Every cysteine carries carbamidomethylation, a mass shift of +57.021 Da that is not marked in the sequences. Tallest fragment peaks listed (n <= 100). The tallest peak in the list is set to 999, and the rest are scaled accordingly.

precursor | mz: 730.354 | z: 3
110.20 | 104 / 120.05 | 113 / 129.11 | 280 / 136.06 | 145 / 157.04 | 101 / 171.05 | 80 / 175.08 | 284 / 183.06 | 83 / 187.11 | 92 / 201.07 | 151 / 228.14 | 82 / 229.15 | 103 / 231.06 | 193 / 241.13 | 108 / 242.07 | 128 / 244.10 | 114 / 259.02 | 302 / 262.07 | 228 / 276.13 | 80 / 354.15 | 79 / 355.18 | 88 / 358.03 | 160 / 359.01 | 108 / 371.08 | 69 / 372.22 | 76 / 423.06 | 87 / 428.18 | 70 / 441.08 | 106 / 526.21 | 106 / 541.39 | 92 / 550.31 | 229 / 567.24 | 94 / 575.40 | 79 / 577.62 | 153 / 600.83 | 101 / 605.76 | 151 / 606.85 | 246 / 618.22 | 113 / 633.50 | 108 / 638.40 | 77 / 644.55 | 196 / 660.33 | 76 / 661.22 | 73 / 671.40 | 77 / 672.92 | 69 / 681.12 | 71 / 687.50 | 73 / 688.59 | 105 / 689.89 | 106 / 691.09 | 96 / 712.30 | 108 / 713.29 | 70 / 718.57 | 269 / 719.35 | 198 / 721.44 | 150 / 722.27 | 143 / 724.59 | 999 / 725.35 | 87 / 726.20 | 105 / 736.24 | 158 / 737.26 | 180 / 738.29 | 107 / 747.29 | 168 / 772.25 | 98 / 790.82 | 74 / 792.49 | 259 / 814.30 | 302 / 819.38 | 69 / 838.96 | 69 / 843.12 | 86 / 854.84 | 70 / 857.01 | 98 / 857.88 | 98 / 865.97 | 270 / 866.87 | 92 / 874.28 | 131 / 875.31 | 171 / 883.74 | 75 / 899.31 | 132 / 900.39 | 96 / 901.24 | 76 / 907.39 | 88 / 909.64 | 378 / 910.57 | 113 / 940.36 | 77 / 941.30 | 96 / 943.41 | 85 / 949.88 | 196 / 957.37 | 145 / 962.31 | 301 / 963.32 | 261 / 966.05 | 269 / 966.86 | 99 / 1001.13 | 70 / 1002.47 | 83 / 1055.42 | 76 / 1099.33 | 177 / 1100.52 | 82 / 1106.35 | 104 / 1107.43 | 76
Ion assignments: {"y(1)": 175.08, "y(2)": 262.07, "y(5)": 618.22, "y(6)": 747.29, "y(7)": 875.31, "y(8)": 962.31, "y(9)++": 550.31, "y(13)++": 792.49, "y(14)++": 865.97, "y(15)++": 909.64, "y(16)++": 966.05, "b(2)": 259.02, "b(3)": 372.22, "b(14)++": 843.12, "y(1)-H2O": 157.04, "y(2)-H2O": 244.10, "b(3)-H2O": 354.15, "b(4)-H2O": 441.08, "a(2)": 231.06, "y(10)++ or y(15)+++": 606.85, "prec-H2O+++": 724.59, "Imm-F": 120.05}
Best match: EELSFKDQIHSQEINESR
Estimated probability: 0.99
Close rivals: n/a
Mods: none | Molecular formula: C92H145N27O35 | Protein match: Lamin Dm0 (Lam, P08928) | Order not shown by the fragments: K6-I9, N15-E16

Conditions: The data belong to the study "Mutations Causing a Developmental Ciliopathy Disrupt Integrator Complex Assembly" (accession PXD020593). Species in the dataset: Drosophila melanogaster and Homo sapiens. Conditions of this sample: strain: S2. The sample was digested using trypsin. The mass spectrometer was Orbitrap Fusion. Low-resolution MS/MS; allow 0.5 m/z on fragment masses.